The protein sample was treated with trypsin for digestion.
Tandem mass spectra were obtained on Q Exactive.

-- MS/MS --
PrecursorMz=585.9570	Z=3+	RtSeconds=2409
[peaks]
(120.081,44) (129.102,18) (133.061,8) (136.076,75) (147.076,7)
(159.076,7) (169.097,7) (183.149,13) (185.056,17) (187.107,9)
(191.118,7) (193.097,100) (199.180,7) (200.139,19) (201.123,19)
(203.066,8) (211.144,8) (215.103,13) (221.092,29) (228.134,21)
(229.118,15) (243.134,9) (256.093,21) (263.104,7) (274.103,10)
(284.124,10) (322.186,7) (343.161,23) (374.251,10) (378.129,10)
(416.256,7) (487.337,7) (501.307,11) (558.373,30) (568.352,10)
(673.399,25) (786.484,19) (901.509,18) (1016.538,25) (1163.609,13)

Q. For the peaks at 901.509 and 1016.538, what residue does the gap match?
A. Peak-to-peak difference 115.029; matches aspartate (D), residue mass 115.027.

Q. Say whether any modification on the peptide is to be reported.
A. No.

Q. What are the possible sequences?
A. GYVDSAFDDLDAIRAK
Estimated confidence: 99%
Other contenders: n/a

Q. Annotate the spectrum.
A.
374.25  y3
487.34  y4
558.37  y5
673.40  y6
786.48  y7
901.51  y8
1016.54  y9
1163.61  y10
221.09  b2
129.10  y1-H2O
200.14  y2-H2O
201.12  y2-NH3
193.10  a2
159.08  int SA
185.06  int DS-H2O
187.11  int VD-CO
203.07  int DS
215.10  int VD
229.12  int DL
256.09  int DSA-H2O
263.10  int FD
274.10  int DSA
378.13  int FDD
120.08  immonium F
136.08  immonium Y

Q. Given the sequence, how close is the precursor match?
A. We calculate m/z 585.9565, so the error is +0.9 ppm.

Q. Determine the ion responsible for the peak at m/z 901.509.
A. The ion at m/z 901.509 is y8, corresponding to the last 8 residues (DLDAIRAK), charge 1+.